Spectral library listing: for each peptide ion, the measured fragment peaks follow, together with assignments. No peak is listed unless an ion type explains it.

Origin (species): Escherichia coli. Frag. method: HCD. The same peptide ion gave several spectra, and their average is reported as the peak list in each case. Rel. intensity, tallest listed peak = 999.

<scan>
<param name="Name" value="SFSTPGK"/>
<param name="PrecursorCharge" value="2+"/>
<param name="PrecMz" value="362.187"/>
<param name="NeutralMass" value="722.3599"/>
<mz>207.113 301.187 129.102 120.081 147.113 489.268 130.087 235.108 204.135 471.257 402.236 155.081 186.124 283.176</mz>
<intensity>999 662 549 539 263 230 150 108 91 66 57 47 46 40</intensity>
<label>"a2" "y3" "y1-H2O" "Imm-F" "y1" "y5" "y1-NH3" "b2" "y2" "y5-H2O" "y4" "int PG" "y2-H2O" "y3-H2O"</label>
</scan>
Probability correct: 99%

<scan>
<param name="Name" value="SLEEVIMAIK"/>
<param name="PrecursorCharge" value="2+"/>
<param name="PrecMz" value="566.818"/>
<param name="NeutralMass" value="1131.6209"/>
<mz>173.129 86.097 201.124 932.513 462.276 803.471 575.360 147.113 129.103 674.428 102.056 331.234 84.045 84.082 130.087 260.197 259.093 330.166 914.501 358.160 185.165 157.134 215.140 243.134 185.129 415.237 340.151 104.053 213.160 459.209 312.155 231.097 241.082 245.132 445.247 217.137 229.119 183.114 342.200 473.241 203.085</mz>
<intensity>999 933 338 267 138 137 134 127 111 95 92 89 80 75 59 59 52 49 43 41 38 37 34 33 32 32 30 29 29 26 25 24 24 24 23 22 21 18 17 16 16</intensity>
<label>"a2" "Imm-L/I" "b2" "y8" "y4" "y7" "y5" "y1" "y1-H2O" "y6" "Imm-E" "y3" "Imm-E-H2O" "Imm-K-NH3" "y1-NH3" "y2" "int EE" "b3" "y8-H2O" "int EEV" "int VI-CO" "int AI-CO" "int LE-CO" "int LE" "int AI" "int VIMA" "int EEV-H2O" "Imm-M" "int VI" "b4" "b3-H2O" "int EE-CO" "int EE-H2O" "int IM" "y4-NH3" "int IM-CO" "int EV" "b2-H2O" "int EVI" "int EVIM" "int MA"</label>
</scan>
Probability correct: 99%